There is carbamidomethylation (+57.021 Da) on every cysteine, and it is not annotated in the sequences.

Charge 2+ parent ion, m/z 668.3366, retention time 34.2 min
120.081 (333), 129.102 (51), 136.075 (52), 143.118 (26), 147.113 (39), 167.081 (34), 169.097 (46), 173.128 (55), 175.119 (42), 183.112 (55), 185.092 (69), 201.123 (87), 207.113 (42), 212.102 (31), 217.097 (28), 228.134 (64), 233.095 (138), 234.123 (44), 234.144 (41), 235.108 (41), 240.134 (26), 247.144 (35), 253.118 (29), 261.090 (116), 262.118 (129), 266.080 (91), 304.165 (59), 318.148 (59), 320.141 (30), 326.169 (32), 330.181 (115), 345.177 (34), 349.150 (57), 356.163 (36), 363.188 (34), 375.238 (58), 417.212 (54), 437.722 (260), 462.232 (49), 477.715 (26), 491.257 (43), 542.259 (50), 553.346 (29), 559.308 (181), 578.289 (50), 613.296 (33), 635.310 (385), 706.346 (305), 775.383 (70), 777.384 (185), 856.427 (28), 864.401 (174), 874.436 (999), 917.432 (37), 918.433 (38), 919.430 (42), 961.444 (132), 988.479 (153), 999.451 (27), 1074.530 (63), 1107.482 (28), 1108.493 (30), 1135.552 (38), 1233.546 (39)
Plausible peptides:
1. LSFNPAAGSSSAAR (confidence 0.99)
Elemental formula: C56H90N18O20; Precursor error: +0.6 ppm; Intensity explained: 64%; Protein match: Uncharacterized protein LOC116287130 isoform X1 (LOC116287130, A0A6P8HAV6); Residues: 307-320; Observed mass: 1334.659 Da; Stretches of unproven order: L1-S2, S10-A13
Peak annotations: 120.081 [Imm-F], 169.097 [internal PA], 173.128 [a2], 175.119 [y1], 183.112 [b2-18], 201.123 [b2], 207.113 [internal SF-28], 212.102 [internal NP], 217.097 [internal SF-18], 234.123 [internal FN-28], 235.108 [internal SF], 240.134 [internal PAA], 262.118 [internal FN], 330.181 [b3-18], 349.150 [internal SFN], 437.722 [y10(2+)], 462.232 [b4], 491.257 [y5], 542.259 [b5-17], 578.289 [y6], 613.296 [b6-17], 635.310 [y7], 706.346 [y8], 777.384 [y9], 856.427 [y10-18], 874.436 [y10], 988.479 [y11], 1135.552 [y12]

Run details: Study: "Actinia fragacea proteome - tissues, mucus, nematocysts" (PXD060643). Origin (species): Actinia fragacea. Recorded for this sample: material: nematocysts; extract: SDT buffer protein extract, trypsin digest. Protease for the digest: trypsin. The mass spectrometer used for acquisition was Q Exactive HF.